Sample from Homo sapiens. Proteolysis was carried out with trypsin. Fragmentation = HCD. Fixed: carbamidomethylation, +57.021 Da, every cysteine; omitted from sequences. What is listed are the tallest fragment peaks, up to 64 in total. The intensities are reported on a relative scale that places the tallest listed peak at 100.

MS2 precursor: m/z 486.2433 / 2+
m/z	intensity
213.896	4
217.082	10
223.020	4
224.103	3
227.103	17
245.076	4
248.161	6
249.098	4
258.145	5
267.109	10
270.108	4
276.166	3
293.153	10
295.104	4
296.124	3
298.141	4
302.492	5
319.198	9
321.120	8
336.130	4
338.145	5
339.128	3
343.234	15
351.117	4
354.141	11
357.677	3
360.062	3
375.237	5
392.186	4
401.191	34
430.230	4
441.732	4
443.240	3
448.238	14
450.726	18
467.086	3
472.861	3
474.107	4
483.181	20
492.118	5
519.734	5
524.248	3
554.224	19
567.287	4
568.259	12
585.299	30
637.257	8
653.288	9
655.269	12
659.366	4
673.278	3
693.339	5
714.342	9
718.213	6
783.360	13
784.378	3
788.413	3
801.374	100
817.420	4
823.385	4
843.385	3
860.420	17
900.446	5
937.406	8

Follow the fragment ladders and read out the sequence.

The precursor m/z of 486.2433 at charge 2+ translates to a neutral mass of 970.472 Da.

y series, C-terminal residue first, counted from water plus a proton (19.018):
y2 248.161: +229.143 = tentatively K + T, order unknown
y3 319.198: +71.037 = A
y4 448.238: +129.040 = E
y5 585.299: +137.061 = H
y6 714.342: +129.043 = E
y7 801.374: +87.032 = S
y8 900.446: +99.072 = V
Spacing between the final y ion and MH+: 71.03 = A

The b ladder begins at 1.007 (a proton) and is read from the N-terminus:
b? 258.145: +257.138 = tentatively E + K, or R + T, order unknown
b? 524.248: +266.103 = tentatively E + H, order unknown
b? 653.288: +129.040 = E
Remaining mass between the last b ion and MH+ - H2O: 300.18 = residues not identified by this step

What the steps support is AVSEHEA<gap 229.143>; they leave the rest open.

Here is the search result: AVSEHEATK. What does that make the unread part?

TK accounts for the 229.143 gap (calc. 229.143).
Its calculated mass is 970.472 Da, and the precursor gives 970.472.

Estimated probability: 99%
Annotation:
mz,ion
217.082,int(SE)
248.161,y2
249.098,int(EH-H2O)
258.145,b3
267.109,int(EH)
293.153,y5++
319.198,y3
336.130,int(SEH-H2O)
338.145,int(HEA)
354.141,int(SEH)
357.677,y6++
392.186,y7-H2O++
401.191,y7++
430.230,y4-H2O
448.238,y4
450.726,y8++
483.181,int(SEHE)
524.248,b5
567.287,y5-H2O
585.299,y5
653.288,b6
714.342,y6
783.360,y7-H2O
801.374,y7
900.446,y8